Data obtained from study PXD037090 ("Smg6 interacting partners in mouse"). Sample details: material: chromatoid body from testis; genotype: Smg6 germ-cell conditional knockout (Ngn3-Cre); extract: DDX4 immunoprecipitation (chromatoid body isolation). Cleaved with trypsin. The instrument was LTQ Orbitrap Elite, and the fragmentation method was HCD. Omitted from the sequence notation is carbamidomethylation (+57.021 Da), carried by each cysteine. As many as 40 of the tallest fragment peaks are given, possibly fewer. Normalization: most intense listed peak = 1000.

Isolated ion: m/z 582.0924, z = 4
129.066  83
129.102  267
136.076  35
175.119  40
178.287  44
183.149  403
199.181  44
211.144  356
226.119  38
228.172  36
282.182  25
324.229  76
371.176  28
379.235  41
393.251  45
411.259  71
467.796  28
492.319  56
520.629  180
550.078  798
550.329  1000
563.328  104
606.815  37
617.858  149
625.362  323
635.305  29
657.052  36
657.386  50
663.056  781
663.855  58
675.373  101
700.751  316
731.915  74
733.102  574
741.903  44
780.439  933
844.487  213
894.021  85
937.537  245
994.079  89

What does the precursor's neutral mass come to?
2324.340 Da, the result of (m/z minus 1.00728) times 4.

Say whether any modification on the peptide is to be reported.
Nope.

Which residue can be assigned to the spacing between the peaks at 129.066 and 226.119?
Here the gap is 97.053, a match for proline (P) with its residue mass of 97.053.

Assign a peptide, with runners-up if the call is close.
GAPLISVKPLDNWLLIYTRR 99%

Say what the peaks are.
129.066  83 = b2
129.102  267 = ?
136.076  35 = imm(Y)
175.119  40 = y1
178.287  44 = ?
183.149  403 = int PL-CO
199.181  44 = ?
211.144  356 = int PL
226.119  38 = b3
228.172  36 = int VK
282.182  25 = int APL
324.229  76 = int PLI
371.176  28 = ?
379.235  41 = ?
393.251  45 = ?
411.259  71 = int PLIS
467.796  28 = y7++
492.319  56 = ?
520.629  180 = y12+++
550.078  798 = y18++++
550.329  1000 = y18++++ isotope
563.328  104 = y13+++
606.815  37 = ?
617.858  149 = y9++
625.362  323 = y15+++
635.305  29 = ?
657.052  36 = ?
657.386  50 = ?
663.056  781 = y16+++
663.855  58 = ?
675.373  101 = y10++
700.751  316 = y17+++
731.915  74 = y11++
733.102  574 = y18+++
741.903  44 = ?
780.439  933 = y12++
844.487  213 = y13++
894.021  85 = y14++
937.537  245 = y15++
994.079  89 = y16++